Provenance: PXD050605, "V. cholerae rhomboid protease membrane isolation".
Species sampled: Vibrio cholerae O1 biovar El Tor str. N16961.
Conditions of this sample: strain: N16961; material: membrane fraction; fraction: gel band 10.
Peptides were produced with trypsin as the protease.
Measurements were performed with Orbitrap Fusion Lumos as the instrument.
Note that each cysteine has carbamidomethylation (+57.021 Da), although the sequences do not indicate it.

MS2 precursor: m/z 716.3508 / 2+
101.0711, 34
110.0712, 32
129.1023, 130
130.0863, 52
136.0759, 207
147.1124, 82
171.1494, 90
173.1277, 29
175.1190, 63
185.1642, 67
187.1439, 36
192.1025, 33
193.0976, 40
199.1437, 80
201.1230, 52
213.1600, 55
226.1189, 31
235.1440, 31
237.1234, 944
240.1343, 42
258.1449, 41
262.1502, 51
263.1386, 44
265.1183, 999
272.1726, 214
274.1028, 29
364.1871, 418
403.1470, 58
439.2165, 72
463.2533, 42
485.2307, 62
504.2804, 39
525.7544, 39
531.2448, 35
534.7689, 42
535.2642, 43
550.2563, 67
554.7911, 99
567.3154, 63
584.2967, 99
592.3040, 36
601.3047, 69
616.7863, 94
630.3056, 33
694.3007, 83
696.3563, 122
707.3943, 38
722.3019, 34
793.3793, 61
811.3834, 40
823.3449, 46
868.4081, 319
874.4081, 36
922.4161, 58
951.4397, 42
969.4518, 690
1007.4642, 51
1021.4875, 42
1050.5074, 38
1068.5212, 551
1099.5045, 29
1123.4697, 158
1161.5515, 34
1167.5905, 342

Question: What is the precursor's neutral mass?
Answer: 1430.687 Da [(m/z − 1.00728) × 2].

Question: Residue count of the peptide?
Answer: Length: 12 residues.

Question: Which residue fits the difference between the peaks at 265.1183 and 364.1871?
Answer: For a gap of 99.0688, the match is valine (V), with residue mass 99.0684.

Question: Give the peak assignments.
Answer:
- y1 +K, 147.1124
- y3 +YE, 439.2165
- y4 +K, 567.3154
- y5 +E, 696.3563
- y6 +D, 811.3834
- y7 +G, 868.4081
- y8 +T, 969.4518
- y8(2+), 485.2307
- y9 +V, 1068.5212
- y9(2+), 534.7689
- y10 +V, 1167.5905
- y10(2+), 584.2967
- b2 +TY, 265.1183
- b3 +V, 364.1871
- b4 +V, 463.2533
- y1-H2O, 129.1023
- y1-NH3, 130.0863
- y2-H2O, 258.1449
- y6-H2O, 793.3793
- y8-H2O, 951.4397
- y9-H2O, 1050.5074
- y9-H2O(2+), 525.7544
- a2, 237.1234
- VV-CO internal, 171.1494
- VT-CO internal, 173.1277
- VV internal, 199.1437
- VT internal, 201.1230
- YV-CO internal, 235.1440
- YV internal, 263.1386
- TGD internal, 274.1028
- TGDE internal, 403.1470
- immonium Y, 136.0759

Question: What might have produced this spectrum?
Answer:
- TYVVTGDEKYEK, almost certain, 99%

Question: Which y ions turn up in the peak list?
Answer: y1, y3, y4, y5, y6, y7, y8, y9 and y10.

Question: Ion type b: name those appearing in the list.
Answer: b2, b3 and b4.